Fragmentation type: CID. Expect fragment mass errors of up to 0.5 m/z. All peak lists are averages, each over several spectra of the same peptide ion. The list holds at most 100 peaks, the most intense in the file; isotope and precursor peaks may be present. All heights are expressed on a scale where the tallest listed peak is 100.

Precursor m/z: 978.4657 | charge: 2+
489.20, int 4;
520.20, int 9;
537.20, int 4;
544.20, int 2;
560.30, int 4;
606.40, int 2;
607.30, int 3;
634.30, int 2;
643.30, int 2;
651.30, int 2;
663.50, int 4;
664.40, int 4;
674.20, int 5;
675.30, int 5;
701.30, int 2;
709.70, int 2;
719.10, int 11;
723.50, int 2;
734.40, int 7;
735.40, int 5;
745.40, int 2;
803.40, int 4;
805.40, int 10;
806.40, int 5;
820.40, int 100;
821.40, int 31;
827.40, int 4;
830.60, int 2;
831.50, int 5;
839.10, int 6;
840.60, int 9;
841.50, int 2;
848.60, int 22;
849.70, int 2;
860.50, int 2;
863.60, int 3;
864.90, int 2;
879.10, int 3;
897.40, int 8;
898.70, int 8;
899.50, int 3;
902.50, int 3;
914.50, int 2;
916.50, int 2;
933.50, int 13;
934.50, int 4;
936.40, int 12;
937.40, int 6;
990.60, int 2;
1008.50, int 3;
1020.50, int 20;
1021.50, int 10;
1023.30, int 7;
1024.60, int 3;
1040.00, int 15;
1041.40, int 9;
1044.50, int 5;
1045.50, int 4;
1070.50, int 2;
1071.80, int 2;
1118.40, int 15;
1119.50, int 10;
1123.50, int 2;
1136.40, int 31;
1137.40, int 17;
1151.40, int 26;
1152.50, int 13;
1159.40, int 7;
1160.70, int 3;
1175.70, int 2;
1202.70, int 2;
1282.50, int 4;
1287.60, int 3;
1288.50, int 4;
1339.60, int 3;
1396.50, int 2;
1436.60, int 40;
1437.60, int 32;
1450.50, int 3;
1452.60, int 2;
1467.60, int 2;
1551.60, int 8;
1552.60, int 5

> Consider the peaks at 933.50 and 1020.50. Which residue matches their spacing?
Peak-to-peak difference 87.00; matches serine (S), residue mass 87.03.

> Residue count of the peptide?
The peptide is 17 residues long.

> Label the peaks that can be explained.
489.20 (y4), 560.30 (y5 +A), 820.40 (y7 +PY), 933.50 (y8 +I), 1020.50 (y9 +S), 1151.40 (y10 +M), 1282.50 (y11 +M), 1339.60 (y12 +G), 1436.60 (y13 +P), 719.10 (y13++), 1551.60 (y14 +D), 840.60 (y15++ +Q), 520.20 (b4), 674.20 (b6 +PG), 805.40 (b7 +M), 936.40 (b8 +M), 1023.30 (b9 +S), 1136.40 (b10 +I), 1396.50 (b12 +PY), 1467.60 (b13 +A), 803.40 (y7-NH3), 1118.40 (b10-H2O), 806.40 (b7 M+1), 821.40 (y7 M+1), 934.50 (y8 M+1), 937.40 (b8 M+1), 1021.50 (y9 M+1), 1137.40 (b10 M+1), 1152.50 (y10 M+1), 1437.60 (y13 M+1), 1552.60 (y14 M+1)

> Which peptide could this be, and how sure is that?
YLQDPGMMSIPYADNLK (very high)

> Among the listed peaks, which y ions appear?
y4, y5, y7, y8, y9, y10, y11, y12, y13, y14 and y15.

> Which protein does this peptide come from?
Alpha-2-macroglobulin (yfhM, P76578), residues 1286 to 1302.

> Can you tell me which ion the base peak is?
The annotation at m/z 820.40 is y7, which stands for the last 7 residues (PYADNLK), charge 1+.

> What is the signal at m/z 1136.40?
The ion b10 accounts for m/z 1136.40: the first 10 residues (YLQDPGMMSI), charge 1+.